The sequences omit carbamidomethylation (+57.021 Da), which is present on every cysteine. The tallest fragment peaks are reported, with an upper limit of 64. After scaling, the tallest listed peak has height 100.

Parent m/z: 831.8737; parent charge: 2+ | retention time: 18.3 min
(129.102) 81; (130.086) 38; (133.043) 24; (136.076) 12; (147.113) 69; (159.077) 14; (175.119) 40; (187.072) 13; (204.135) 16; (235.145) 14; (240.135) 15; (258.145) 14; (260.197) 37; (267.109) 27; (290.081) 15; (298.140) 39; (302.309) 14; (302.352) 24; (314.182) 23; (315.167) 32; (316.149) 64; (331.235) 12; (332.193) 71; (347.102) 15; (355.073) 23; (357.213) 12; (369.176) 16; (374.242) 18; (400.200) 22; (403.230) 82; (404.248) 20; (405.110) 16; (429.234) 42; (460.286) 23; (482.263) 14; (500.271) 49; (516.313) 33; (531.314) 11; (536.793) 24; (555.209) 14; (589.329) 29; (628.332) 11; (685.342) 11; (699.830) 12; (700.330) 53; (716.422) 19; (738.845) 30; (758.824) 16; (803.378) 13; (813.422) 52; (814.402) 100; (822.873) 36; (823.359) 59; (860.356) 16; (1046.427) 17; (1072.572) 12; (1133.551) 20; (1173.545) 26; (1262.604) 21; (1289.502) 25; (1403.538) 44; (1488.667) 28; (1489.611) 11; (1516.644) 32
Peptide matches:
#1 GECEDLRGENENLK	99%
Chemical formula: C65H107N21O28S | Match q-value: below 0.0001 | Species: Giardia duodenalis | Measured neutral mass: 1661.733 Da | Order taken from the database: G1-E2, E4-D5, L6-R7, G8-E9, N10-E11
Identified fragments: 129.102 -> y1-H2O+ | 130.086 -> y1-NH3+ | 133.043 -> immonium C(cam) | 147.113 -> y1+ | 159.077 -> a2+ | 187.072 -> b2+ | 260.197 -> y2+ | 347.102 -> b3+ | 357.213 -> y3-NH3+ | 374.242 -> y3+ | 405.110 -> int(CED) | 536.793 -> y9++ | 738.845 -> y12++ | 758.824 -> b13++ | 803.378 -> y7+ | 822.873 -> precursor-H2O++ | 823.359 -> precursor-NH3++ | 860.356 -> b7+ | 1046.427 -> b9+ | 1072.572 -> y9+ | 1289.502 -> b11+ | 1403.538 -> b12+ | 1516.644 -> b13+

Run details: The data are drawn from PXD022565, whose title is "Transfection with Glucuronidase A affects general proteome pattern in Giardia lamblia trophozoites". Sample source (organism): Giardia duodenalis assemblage B. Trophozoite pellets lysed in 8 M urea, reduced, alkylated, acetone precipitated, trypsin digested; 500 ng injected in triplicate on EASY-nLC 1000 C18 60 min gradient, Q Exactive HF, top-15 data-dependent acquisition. Conditions of this sample: strain: WBC6; material: trophozoites; genotype: wild type (untransfected); medium: modified TYI-S-33. Protein cleavage by trypsin. MS instrument: Q Exactive HF | fragmentation: HCD.